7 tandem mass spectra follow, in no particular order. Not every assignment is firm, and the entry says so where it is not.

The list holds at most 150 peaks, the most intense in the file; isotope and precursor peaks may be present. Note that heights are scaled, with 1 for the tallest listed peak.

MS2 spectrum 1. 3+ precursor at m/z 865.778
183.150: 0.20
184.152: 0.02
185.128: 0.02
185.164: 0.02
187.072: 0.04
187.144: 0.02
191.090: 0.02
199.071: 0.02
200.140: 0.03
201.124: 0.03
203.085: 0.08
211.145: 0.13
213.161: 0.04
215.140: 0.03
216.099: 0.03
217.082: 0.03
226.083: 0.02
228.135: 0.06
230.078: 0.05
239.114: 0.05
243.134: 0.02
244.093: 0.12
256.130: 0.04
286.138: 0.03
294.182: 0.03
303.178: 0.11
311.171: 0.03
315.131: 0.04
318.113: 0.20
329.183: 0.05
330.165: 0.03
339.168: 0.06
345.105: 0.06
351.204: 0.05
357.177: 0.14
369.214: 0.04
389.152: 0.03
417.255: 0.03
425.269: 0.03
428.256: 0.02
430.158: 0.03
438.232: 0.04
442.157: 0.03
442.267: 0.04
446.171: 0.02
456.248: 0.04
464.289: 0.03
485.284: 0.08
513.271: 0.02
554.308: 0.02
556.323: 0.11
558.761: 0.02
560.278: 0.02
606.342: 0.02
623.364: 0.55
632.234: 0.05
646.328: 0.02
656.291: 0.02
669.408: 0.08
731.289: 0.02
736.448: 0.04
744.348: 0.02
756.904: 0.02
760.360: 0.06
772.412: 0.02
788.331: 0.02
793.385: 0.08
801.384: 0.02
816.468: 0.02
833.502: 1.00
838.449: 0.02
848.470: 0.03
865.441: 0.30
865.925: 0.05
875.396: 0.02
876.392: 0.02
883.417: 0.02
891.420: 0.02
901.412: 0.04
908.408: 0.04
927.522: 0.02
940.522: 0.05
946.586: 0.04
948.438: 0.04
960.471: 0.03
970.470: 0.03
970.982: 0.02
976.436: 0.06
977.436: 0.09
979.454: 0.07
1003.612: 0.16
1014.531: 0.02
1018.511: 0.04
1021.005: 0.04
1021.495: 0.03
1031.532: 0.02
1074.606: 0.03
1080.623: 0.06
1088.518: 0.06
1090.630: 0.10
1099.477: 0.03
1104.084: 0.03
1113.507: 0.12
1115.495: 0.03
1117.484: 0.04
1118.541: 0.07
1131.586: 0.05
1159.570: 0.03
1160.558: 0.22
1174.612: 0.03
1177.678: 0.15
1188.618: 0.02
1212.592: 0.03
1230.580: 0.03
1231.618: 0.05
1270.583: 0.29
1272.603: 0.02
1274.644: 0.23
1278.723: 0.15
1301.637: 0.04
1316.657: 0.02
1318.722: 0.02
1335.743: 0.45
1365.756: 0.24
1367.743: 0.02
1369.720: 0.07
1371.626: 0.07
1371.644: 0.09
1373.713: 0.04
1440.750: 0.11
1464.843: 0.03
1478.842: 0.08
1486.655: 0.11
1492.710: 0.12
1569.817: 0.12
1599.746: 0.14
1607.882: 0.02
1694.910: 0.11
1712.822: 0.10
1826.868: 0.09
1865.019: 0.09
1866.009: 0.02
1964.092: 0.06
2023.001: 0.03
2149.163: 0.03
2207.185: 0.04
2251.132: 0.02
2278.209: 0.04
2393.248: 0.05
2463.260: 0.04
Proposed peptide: MADAGGEVGLSELSTSSGLPLPTIHR, firm, 99%
Theoretical neutral mass: 2594.3010 Da
Taxon: Streptomyces rimosus
Observed mass: 2594.312 Da
Labelled peaks: 833.502 y7; 623.364 y5; 1365.756 y13; 318.113 b3; 1003.612 y9; 1278.723 y12; 1177.678 y11; 244.093 internal DAG; 1694.910 y16; 303.178 y5-H2O++; 1090.630 y10; 1865.019 y18; 1478.842 y14; 203.085 b2; 1964.092 y19; 2393.248 y24; 632.234 b7; 315.131 internal ADAG; 901.412 b10; 2278.209 y23; 736.448 y6; 946.586 y8; 2207.185 y22; 1117.484 b12; 1104.084 y22++; 389.152 b4; 1230.580 b13; 425.269 y3; 330.165 internal LSE; 417.255 y7++; 1099.477 b12-H2O; 286.138 internal GEV; 1866.009 y18 M+1; 816.468 y7-NH3; 788.331 b9; 1607.882 y15; 446.171 b5; 1188.618 y24-NH3++; 606.342 y5-NH3

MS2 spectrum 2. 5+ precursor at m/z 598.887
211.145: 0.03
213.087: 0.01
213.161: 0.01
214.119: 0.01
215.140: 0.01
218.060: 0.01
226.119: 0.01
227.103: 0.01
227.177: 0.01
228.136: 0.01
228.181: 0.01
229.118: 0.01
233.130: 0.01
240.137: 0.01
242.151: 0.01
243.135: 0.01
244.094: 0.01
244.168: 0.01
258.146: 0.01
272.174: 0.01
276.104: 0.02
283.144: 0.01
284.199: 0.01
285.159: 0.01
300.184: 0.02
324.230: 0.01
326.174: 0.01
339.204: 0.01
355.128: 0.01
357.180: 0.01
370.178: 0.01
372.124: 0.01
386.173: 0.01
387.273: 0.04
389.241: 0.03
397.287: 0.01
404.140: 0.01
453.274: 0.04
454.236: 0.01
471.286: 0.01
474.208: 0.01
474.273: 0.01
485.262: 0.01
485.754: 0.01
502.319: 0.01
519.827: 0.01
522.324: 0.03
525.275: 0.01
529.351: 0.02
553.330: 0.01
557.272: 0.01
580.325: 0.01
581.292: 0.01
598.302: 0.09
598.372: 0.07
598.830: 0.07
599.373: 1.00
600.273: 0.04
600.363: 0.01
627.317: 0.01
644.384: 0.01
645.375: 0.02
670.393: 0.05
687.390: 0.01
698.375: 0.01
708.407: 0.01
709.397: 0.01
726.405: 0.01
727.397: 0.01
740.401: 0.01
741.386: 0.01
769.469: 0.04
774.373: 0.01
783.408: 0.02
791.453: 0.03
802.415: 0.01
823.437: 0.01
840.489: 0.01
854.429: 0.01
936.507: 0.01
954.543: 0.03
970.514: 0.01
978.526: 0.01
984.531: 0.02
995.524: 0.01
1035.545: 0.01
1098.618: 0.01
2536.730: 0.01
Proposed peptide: EGADFALHSDQGALDAGNVEGLDWPIHR, tentative, 60% or another sequence or form, tentative, 40%
Observed mass: 2989.399 Da
Labelled peaks: 522.324 y4; 355.128 b4-H2O; 936.507 y7; 708.407 y5; 823.437 y6

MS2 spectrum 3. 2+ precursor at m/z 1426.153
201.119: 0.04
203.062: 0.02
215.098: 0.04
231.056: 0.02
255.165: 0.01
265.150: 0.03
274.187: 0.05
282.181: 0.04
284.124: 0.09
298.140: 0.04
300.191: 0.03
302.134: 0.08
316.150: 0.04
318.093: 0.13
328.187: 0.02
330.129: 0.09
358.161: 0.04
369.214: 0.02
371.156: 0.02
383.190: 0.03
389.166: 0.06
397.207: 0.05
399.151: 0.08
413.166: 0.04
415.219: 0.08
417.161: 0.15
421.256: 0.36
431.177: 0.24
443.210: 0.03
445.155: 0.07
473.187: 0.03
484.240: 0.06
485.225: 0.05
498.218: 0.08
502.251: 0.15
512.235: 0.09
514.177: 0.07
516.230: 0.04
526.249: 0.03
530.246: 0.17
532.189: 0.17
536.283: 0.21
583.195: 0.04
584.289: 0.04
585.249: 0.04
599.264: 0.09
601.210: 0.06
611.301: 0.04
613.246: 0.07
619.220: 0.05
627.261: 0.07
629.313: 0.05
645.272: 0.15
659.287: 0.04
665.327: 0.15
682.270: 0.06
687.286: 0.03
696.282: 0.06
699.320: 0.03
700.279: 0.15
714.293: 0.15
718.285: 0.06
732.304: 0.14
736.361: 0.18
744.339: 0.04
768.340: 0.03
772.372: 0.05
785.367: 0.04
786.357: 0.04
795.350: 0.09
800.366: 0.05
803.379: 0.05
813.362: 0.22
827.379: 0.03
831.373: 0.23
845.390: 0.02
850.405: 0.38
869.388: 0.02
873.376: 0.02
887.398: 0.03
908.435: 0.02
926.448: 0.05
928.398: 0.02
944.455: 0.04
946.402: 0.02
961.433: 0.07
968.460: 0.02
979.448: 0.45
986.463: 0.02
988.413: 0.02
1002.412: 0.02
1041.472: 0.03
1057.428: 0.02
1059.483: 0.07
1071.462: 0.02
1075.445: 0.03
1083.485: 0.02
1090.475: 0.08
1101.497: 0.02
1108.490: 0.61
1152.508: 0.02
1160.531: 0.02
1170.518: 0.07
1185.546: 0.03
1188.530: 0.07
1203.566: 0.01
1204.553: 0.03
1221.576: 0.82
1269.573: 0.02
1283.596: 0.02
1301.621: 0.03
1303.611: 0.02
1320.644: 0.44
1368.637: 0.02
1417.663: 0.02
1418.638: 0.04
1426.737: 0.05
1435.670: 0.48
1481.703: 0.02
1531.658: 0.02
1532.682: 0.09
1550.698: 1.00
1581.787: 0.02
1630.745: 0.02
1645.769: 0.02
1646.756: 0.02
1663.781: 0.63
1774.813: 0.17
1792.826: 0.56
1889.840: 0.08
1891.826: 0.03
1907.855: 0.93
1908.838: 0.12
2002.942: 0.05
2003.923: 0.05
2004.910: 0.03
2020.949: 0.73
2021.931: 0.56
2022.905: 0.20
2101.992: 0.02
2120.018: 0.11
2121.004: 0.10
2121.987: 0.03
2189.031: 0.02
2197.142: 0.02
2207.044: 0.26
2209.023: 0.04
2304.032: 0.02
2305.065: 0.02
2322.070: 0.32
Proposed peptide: LSDDVDSVLDEIDDVLEENAEDFVR, firm, 99%
Theoretical neutral mass: 2850.2931 Da
Taxon: Streptomyces rimosus
Observed mass: 2850.291 Da
Labelled peaks: 1550.698 y13; 1907.855 y16; 1221.576 y10; 2020.949 y17; 1663.781 y14; 1108.490 y9; 1792.826 y15; 1435.670 y12; 979.448 y8; 1320.644 y11; 850.405 y7; 421.256 y3; 2322.070 y20; 2207.044 y19; 431.177 b4; 831.373 b8; 813.362 b8-H2O; 536.283 y4; 736.361 y6; 1774.813 y15-H2O; 530.246 b5; 645.272 b6; 714.293 b7-H2O; 665.327 y5; 417.161 internal SDDV; 502.251 a5; 732.304 b7; 318.093 internal SDD; 2120.018 y18; 2121.004 y18 M+1; 330.129 internal DDV; 512.235 b5-H2O; 284.124 internal VDS-H2O; 1532.682 y13-H2O; 1090.475 y9-H2O; 302.134 internal VDS; 1889.840 y16-H2O; 415.219 internal DSVL; 627.261 b6-H2O; 961.433 y8-H2O; 1170.518 b11-H2O; 1188.530 b11; 445.155 internal DDVD; 1059.483 b10; 803.379 a8; 926.448 b9-H2O; 274.187 y2; 2002.942 y17-H2O; 316.150 b3; 944.455 b9; 298.140 b3-H2O; 413.166 b4-H2O; 358.161 internal LDE; 282.181 internal SVL-H2O; 1418.638 y12-NH3; 1204.553 y10-NH3; 1301.621 b12; 1041.472 b10-H2O; 300.191 internal SVL; 473.187 internal DEID; 2189.031 y19-H2O; 328.187 internal VLD; 1303.611 y11-NH3; 1283.596 b12-H2O; 1646.756 y14-NH3; 2101.992 y18-H2O; 1531.658 b14; 1645.769 y14-H2O; 1160.531 a11; 2304.032 y20-H2O; 1630.745 b15; 1203.566 y10-H2O

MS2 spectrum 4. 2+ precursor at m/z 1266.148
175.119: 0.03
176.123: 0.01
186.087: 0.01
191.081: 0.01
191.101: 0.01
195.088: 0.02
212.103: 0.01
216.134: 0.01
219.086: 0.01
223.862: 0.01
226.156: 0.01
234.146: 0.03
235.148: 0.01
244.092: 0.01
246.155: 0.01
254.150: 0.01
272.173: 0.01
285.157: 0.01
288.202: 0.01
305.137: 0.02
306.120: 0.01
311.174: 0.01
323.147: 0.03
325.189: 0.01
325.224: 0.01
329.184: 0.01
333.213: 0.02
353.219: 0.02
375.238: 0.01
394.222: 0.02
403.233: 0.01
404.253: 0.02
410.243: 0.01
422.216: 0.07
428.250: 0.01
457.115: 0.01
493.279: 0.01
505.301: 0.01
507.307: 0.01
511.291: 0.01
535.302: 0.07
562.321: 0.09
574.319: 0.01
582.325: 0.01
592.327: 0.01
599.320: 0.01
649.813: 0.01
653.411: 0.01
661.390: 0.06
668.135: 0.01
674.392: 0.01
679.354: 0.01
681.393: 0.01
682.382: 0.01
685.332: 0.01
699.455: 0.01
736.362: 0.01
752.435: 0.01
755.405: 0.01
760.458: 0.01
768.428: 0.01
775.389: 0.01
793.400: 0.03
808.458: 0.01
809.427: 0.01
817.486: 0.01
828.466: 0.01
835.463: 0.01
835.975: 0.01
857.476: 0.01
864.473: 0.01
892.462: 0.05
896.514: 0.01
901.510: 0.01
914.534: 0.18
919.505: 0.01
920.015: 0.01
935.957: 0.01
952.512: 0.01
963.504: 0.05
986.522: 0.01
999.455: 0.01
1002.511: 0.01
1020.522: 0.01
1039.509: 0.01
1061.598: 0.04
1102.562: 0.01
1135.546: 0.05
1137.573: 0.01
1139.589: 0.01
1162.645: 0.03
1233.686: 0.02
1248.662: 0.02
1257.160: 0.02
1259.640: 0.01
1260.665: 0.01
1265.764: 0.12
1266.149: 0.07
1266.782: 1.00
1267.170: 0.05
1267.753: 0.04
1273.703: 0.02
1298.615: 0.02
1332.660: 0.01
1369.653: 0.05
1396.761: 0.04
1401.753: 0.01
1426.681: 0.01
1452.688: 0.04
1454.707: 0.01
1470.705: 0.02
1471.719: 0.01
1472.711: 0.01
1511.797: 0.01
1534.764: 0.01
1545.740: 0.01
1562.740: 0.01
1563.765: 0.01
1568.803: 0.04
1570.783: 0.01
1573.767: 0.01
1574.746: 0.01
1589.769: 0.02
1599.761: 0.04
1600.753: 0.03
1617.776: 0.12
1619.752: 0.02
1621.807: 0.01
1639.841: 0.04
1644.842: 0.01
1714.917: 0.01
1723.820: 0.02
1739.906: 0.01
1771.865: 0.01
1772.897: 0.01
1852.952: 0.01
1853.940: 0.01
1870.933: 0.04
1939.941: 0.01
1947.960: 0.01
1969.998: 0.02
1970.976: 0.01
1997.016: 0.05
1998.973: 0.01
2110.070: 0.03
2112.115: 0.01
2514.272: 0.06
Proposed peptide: HGQVIGSNVAGDYATFPGVVGTAVSK, firm, 99%
Theoretical neutral mass: 2530.2816 Da
Taxon: Streptomyces rimosus
Observed mass: 2530.281 Da
Labelled peaks: 914.534 y10; 1617.776 b16; 562.321 y6; 422.216 b4; 535.302 b5; 1266.149 precursor++; 661.390 y7; 1135.546 b12; 963.504 b10; 892.462 b9; 1997.016 y21; 1369.653 b14; 1568.803 y16; 1061.598 y11; 1639.841 y17; 1599.761 b16-H2O; 1870.933 b19; 1452.688 b15-H2O; 1396.761 y14; 1600.753 b16-H2O M+1; 234.146 y2; 1162.645 y12; 793.400 b8; 323.147 b3; 2110.070 y22; 1298.615 b13; 195.088 b2; 1470.705 b15; 353.219 internal PGVV; 333.213 y3; 1257.160 precursor-H2O++; 1233.686 y13; 1589.769 a16; 394.222 a4; 305.137 b3-H2O; 1969.998 b20; 404.253 y4; 254.150 internal PGV; 507.307 a5; 1471.719 b15 M+1; 896.514 y10-H2O; 817.486 y9; 592.327 b6; 505.301 y5; 679.354 b7; 864.473 a9; 329.184 internal VGTA; 186.087 internal GQ; 1853.940 y19 M+1; 306.120 b3-NH3; 285.157 internal GQV; 1852.952 y19; 1771.865 b18; 410.243 internal PGVVG; 760.458 y8; 1472.711 b15 M+2; 685.332 b14++; 775.389 b8-H2O; 511.291 internal PGVVGT; 1020.522 b11; 1621.807 y17-H2O; 935.957 b19++; 649.813 b13++; 216.134 y2-H2O; 1511.797 y15; 1002.511 b11-H2O; 235.148 y2 M+1; 244.092 internal AGD; 574.319 b6-H2O

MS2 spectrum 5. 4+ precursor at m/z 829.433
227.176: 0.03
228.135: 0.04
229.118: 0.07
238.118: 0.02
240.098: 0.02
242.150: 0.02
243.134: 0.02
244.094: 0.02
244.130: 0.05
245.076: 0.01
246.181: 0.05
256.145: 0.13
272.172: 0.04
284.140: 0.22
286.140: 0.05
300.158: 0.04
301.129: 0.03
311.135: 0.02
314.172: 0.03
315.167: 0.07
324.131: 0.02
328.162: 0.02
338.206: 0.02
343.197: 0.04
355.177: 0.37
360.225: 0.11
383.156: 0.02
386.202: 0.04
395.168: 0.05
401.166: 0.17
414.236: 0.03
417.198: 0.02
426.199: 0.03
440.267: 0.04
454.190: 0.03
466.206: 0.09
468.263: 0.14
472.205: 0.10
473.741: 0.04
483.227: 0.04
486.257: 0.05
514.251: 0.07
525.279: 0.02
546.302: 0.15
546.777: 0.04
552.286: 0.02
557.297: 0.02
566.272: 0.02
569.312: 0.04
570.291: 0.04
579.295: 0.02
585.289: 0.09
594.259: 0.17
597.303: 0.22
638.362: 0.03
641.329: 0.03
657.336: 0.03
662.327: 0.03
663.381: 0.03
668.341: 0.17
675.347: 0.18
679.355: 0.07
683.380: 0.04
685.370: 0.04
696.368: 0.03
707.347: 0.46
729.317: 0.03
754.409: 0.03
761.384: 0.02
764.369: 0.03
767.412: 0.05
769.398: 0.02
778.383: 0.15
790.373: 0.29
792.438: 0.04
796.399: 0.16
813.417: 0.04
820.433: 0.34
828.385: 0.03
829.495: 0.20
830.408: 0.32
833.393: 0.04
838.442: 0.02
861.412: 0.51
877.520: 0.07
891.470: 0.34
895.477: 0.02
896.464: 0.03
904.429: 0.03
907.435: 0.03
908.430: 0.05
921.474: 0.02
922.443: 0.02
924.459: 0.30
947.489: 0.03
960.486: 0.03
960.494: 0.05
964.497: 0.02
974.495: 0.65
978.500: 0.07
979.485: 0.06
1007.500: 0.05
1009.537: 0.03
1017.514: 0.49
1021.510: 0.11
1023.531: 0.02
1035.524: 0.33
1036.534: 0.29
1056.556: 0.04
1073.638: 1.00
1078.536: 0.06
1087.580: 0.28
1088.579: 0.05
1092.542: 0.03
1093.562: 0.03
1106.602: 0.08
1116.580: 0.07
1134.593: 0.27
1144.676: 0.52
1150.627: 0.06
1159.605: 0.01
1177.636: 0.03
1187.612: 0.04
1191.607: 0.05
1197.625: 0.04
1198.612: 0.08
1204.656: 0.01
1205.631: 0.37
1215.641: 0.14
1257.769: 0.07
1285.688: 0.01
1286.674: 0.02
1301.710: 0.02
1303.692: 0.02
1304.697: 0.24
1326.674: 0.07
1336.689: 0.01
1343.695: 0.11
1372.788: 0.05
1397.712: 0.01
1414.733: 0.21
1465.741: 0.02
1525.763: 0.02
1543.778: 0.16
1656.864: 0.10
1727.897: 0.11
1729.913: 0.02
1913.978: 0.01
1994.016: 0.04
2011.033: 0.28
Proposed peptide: GEHAAQILASGVAVPWALEAQQILADEWNVK, firm, 99%
Theoretical neutral mass: 3313.7095 Da
Taxon: Streptomyces rimosus
Observed mass: 3313.703 Da
Labelled peaks: 974.495 y8; 861.412 y7; 1017.514 b11-H2O; 707.347 b7; 1205.631 b13; 355.177 internal PWA; 820.433 b8; 891.470 b9; 1035.524 b11; 790.373 y6; 1036.534 b11 M+1; 1087.580 y9; 2011.033 y17; 1134.593 b12; 1304.697 b14; 597.303 internal PWALE; 284.140 internal PW; 1414.733 y12; 675.347 y5; 668.341 internal PWALEA; 594.259 b6; 1543.778 y13; 546.302 y4; 1215.641 y10; 468.263 internal PWAL; 256.145 internal PW-CO; 360.225 y3; 1727.897 y15; 1343.695 y11; 1656.864 y14; 466.206 b5; 1106.602 a12; 1198.612 y10-NH3; 978.500 b10; 679.355 a7; 315.167 internal ASGV; 1326.674 y11-NH3; 1116.580 b12-H2O; 395.168 b4; 1088.579 y9 M+1; 244.130 internal SGV; 960.494 b10-H2O; 246.181 y2; 300.158 internal LAD; 228.135 internal GVA; 792.438 a8; 343.197 y3-NH3; 1197.625 y10-H2O; 1994.016 y17-NH3; 1187.612 b13-H2O; 227.176 internal IL; 657.336 y5-H2O; 301.129 internal WN; 1177.636 a13; 314.172 internal ALE; 328.162 internal AQQ; 324.131 b3; 1525.763 y13-H2O; 243.134 internal LE; 566.272 a6; 242.150 internal QI; 1397.712 y12-NH3; 1913.978 y16; 245.076 internal DE

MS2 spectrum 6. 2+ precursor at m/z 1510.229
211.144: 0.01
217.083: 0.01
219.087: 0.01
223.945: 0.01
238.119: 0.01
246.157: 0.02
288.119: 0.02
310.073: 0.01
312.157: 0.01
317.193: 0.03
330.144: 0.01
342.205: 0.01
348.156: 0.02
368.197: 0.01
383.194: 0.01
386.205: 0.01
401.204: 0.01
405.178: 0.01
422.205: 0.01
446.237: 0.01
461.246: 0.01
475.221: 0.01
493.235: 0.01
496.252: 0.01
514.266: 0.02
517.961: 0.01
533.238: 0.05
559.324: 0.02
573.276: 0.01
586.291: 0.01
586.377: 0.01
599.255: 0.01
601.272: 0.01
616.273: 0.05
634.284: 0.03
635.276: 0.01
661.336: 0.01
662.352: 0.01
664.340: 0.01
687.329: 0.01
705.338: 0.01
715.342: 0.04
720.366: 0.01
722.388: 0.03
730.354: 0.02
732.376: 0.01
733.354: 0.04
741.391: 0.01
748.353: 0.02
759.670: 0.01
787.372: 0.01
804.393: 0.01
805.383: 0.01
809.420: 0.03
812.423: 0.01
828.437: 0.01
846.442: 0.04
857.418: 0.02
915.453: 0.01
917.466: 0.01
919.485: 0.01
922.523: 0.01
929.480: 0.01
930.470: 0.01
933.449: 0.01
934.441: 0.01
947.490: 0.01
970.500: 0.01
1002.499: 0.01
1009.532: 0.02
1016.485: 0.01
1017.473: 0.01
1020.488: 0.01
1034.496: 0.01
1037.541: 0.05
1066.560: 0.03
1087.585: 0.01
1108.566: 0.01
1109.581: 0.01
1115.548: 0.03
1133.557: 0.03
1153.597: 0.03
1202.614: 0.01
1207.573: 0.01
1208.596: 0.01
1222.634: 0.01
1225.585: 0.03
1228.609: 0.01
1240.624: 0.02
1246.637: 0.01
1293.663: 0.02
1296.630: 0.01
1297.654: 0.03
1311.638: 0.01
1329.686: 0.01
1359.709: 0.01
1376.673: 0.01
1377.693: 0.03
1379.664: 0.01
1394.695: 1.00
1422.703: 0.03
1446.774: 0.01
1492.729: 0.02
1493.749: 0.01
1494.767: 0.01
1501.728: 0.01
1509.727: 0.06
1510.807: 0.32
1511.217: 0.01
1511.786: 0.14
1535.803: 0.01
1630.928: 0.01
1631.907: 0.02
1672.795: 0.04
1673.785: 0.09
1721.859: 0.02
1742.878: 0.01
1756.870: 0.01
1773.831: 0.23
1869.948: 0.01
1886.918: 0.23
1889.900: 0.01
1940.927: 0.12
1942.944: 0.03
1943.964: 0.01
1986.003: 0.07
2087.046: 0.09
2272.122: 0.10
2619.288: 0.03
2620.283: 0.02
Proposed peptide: ISEAPSYGQTVLTYDPGSSGSLSYLEAAR, firm, 99%
Theoretical neutral mass: 3018.4458 Da
Taxon: Streptomyces rimosus
Observed mass: 3018.443 Da
Labelled peaks: 1394.695 y14; 1886.918 y18; 1773.831 y17; 2272.122 y22; 2087.046 y20; 1986.003 y19; 533.238 internal PSYGQ; 1672.795 y16; 317.193 y3; 1297.654 y13; 809.420 y7; 1153.597 y11; 1066.560 y10; 2619.288 y25; 1115.548 b11-H2O; 1377.693 y14-NH3; 1133.557 b11; 634.284 internal PSYGQT; 722.388 y6; 730.354 b7-H2O; 559.324 y5; 1492.729 b14-H2O; 1240.624 y12; 748.353 b7; 288.119 internal SEA; 2620.283 y25 M+1; 348.156 internal PSY; 246.157 y2; 1009.532 y9; 1034.496 b10; 446.237 y4; 1246.637 b12; 1222.634 y12-H2O; 933.449 b9; 312.157 b3-H2O; 922.523 y8; 1228.609 b12-H2O; 401.204 b4; 1376.673 y14-H2O; 1016.485 b10-H2O; 405.178 internal PSYG; 787.372 b8-H2O; 1017.473 b10-NH3; 330.144 internal PSY-H2O; 805.383 b8; 720.366 a7; 493.235 internal LTYD; 217.083 internal SE; 1329.686 b13-H2O; 1501.728 precursor-NH3++; 386.205 internal GQTV; 383.194 b4-H2O

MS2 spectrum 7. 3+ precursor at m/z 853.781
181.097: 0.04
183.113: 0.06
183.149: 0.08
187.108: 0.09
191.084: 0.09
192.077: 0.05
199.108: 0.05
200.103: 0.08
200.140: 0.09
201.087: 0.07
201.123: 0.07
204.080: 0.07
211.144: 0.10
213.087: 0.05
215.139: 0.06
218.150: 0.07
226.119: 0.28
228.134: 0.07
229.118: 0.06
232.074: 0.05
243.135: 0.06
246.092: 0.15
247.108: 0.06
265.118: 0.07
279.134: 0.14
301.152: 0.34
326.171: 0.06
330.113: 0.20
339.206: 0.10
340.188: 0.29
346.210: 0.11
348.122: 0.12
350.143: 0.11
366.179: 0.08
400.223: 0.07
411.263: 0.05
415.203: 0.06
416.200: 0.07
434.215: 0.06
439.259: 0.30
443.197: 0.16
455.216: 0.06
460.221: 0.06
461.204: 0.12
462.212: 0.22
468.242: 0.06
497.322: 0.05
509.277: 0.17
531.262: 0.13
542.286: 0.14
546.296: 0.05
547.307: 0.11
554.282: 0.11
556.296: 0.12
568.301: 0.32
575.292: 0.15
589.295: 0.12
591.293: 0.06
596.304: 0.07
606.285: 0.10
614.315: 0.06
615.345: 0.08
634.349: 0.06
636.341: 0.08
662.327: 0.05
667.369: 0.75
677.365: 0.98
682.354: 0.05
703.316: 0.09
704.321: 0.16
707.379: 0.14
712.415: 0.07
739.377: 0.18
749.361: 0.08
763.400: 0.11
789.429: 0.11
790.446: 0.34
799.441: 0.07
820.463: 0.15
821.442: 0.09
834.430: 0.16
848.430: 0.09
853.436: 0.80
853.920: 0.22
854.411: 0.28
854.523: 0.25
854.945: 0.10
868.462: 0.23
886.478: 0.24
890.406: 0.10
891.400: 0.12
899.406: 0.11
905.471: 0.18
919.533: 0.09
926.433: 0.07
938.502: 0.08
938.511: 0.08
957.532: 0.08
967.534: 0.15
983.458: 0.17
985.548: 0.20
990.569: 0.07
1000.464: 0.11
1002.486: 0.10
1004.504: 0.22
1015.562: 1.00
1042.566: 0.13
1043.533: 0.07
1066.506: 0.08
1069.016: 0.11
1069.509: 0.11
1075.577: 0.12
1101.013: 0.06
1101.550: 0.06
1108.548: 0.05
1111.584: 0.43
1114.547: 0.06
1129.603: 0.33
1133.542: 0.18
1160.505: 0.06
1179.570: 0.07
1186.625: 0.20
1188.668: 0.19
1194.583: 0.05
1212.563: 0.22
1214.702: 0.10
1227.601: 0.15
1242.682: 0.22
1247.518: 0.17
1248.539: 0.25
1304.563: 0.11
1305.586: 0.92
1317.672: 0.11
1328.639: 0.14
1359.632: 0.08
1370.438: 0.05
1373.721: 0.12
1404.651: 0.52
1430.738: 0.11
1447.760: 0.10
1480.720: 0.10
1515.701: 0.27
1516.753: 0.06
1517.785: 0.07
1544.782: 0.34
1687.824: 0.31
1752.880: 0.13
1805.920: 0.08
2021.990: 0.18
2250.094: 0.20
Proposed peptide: RGAIVNTSSVGSLMGNPQLPAYGAAK, good, 90%
Theoretical neutral mass: 2558.3275 Da
Taxon: Streptomyces rimosus
Observed mass: 2558.321 Da
Labelled peaks: 1015.562 y10; 677.365 y7; 1111.584 b12-H2O; 1544.782 b16; 790.446 y8; 1129.603 b12; 886.478 b9; 868.462 b9-H2O; 1242.682 b13; 985.548 b10; 1186.625 y12; 509.277 y5; 967.534 b10-H2O; 1752.880 b18-NH3; 1042.566 b11; 531.262 internal PAYGAA; 556.296 b12-H2O++; 1373.721 b14; 1430.738 b15; 346.210 y4; 1317.672 y13; 339.206 internal PQL; 200.140 y2-H2O; 200.103 internal GAA; 416.200 internal LMGN; 218.150 y2; 799.441 b8; 1517.785 y15; 712.415 b7; 400.223 b8++; 201.123 y2-NH3; 460.221 internal PAYGA; 497.322 b5

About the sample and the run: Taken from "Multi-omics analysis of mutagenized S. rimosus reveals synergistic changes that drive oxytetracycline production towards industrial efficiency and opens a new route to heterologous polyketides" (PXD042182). Sample: Streptomyces rimosus subsp. rimosus. Digest: trypsin. What were the spectra measured on? Q Exactive HF. Processing: isotope clusters collapsed and converted to charge 1; other peaks left as measured.